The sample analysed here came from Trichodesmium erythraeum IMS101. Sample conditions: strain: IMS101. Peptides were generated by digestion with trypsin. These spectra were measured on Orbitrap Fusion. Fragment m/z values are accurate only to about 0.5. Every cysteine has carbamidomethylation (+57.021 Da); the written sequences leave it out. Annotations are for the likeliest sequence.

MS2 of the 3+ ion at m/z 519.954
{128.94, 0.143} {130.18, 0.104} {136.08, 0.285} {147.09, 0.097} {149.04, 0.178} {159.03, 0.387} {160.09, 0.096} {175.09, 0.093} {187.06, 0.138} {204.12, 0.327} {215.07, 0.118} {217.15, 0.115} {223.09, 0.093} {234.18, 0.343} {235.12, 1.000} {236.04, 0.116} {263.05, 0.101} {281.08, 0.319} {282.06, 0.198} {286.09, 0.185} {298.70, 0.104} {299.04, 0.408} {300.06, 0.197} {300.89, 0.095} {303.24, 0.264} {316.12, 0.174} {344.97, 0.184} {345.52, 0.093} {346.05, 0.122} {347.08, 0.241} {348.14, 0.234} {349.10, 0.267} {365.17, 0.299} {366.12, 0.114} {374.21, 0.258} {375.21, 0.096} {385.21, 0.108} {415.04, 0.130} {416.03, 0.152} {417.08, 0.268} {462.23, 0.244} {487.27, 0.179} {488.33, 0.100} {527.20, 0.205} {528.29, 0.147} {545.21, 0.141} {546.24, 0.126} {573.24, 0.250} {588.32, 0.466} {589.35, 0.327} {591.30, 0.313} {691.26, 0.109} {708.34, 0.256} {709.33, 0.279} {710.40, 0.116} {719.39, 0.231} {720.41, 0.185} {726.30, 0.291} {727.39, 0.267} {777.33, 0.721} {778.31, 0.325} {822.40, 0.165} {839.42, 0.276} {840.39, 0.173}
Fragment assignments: imm(Y) = 136.08, y1 = 147.09, y2-NH3 = 187.06, y2 = 204.12, y3 = 303.24, b3 = 365.17, y4 = 374.21, b4 = 462.23, y5 = 487.27, y6 = 588.32, b6-H2O = 708.34, b6-NH3 = 709.33, b6-NH3 M+1 = 710.40, y7 = 719.39, b6 = 726.30, b7 = 839.42, b7 M+1 = 840.39
Match: QVHPTYLMTLAVGK
Estimated confidence: high, 99%
Intensity explained: 30%
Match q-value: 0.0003
Taxon: Trichodesmium erythraeum
Order taken from the database: Q1-H3, T5-Y6